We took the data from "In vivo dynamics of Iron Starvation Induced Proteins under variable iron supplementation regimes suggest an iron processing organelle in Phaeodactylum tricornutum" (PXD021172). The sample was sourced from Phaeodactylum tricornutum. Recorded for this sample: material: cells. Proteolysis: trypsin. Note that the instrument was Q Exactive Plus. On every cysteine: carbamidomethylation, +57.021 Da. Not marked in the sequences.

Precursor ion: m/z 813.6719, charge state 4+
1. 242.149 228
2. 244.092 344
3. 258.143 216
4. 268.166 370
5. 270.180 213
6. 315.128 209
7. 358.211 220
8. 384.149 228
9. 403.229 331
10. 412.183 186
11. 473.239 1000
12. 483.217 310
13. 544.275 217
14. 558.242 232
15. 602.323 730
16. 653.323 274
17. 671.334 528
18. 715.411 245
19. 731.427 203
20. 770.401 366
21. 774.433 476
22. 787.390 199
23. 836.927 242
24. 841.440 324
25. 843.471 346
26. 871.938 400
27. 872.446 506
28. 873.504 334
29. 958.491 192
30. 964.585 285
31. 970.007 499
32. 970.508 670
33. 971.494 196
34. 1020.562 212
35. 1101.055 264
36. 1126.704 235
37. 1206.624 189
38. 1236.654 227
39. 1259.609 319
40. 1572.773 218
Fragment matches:
- 242.149: int QI
- 244.092: b3
- 258.143: int ASV
- 268.166: int VAP
- 270.180: int VGL
- 315.128: b4
- 358.211: y7(2+)
- 384.149: b5-H2O
- 403.229: y4
- 473.239: int PLFD
- 483.217: b6-H2O
- 558.242: b7
- 602.323: y6
- 653.323: b8-H2O
- 671.334: b8
- 715.411: y7
- 770.401: b9
- 841.440: b10
- 843.471: y8
- 871.938: y16(2+)
- 872.446: y16(2+)+i
- 958.491: y9
- 970.007: y18(2+)
- 970.508: y18(2+)+i
- 1101.055: y20(2+)
- 1259.609: y11
- 1572.773: y14
Candidates: {"N(+0.98)GAASVGLVAPLFDPVAVANKDWDQIAQNAAK": "near certain, 98%"}
Formula: C145H227N39O46
Calculated mass: 3250.6622 Da
Precursor mass error: -1.2 ppm
Share of listed intensity explained: 75%
Backbone bonds with an ion: 16 of 31
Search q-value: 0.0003
Source protein: 2-dehydro-3-deoxy-phosphogluconate aldolase (PTTT1_LOCUS46419, A0A8J9XBQ2)
Location: 208-239
Species: Phaeodactylum tricornutum